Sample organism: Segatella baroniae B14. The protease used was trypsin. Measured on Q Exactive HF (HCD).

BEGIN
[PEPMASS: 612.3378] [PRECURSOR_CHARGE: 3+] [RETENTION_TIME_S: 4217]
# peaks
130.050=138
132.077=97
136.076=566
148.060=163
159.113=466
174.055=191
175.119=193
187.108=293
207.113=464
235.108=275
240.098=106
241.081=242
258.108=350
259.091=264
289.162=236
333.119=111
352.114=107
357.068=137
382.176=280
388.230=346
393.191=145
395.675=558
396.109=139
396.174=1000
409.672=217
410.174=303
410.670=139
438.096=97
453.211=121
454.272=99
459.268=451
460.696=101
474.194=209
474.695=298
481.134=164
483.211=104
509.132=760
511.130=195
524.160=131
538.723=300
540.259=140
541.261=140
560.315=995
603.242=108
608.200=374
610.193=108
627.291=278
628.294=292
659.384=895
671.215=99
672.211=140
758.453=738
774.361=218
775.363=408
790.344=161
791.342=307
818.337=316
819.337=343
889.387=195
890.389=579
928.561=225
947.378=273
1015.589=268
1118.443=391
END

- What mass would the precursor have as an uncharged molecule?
  By the relation M = (m/z − 1.00728) × 3, M is 1833.992 Da.

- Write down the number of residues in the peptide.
  19 residues in total.

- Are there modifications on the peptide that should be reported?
  No, none.

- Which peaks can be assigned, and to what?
  175.119 → y1
289.162 → y3
388.230 → y4
459.268 → y5
560.315 → y6
659.384 → y7
758.453 → y8
928.561 → y10
1015.589 → y11
187.108 → b2
159.113 → a2
136.076 → Imm-Y

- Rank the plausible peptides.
  SVITAYNASGIVVTAVGGR (0.99)

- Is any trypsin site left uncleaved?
  Missed sites: 0.